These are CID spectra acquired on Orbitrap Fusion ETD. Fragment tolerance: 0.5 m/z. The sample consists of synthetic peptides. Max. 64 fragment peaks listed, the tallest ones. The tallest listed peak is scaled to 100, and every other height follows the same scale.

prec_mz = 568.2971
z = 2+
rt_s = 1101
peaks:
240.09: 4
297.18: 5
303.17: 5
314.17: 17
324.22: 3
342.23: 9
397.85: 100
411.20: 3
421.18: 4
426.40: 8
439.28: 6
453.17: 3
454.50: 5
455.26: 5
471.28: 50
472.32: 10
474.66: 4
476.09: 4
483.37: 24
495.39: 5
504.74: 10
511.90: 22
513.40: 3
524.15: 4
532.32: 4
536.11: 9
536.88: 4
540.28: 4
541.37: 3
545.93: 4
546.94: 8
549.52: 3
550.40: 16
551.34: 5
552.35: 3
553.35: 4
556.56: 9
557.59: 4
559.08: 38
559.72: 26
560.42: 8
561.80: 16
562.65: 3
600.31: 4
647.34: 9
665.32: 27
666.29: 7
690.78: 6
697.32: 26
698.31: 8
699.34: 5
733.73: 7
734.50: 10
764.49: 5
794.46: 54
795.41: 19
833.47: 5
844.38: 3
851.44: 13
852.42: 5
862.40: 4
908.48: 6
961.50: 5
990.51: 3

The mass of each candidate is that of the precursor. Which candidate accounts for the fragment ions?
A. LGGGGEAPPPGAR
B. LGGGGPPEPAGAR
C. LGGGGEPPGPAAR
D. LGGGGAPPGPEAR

B (LGGGGPPEPAGAR).

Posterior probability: 0.99
Marked peaks:
  303.17 y3
  314.17 a5
  324.22 b5-H2O
  342.23 b5
  397.85 y8²⁺
  411.20 a6
  421.18 b6-H2O
  439.28 b6
  471.28 y5
  472.32 y5 isotope
  483.37 y11²⁺
  511.90 y12²⁺
  559.08 p-H2O²⁺
  600.31 y6
  647.34 b8-H2O
  665.32 b8
  666.29 b8 isotope
  697.32 y7
  698.31 y7 isotope
  794.46 y8
  795.41 y8 isotope
  851.44 y9
  852.42 y9 isotope
  862.40 a11
  908.48 y10
  961.50 b12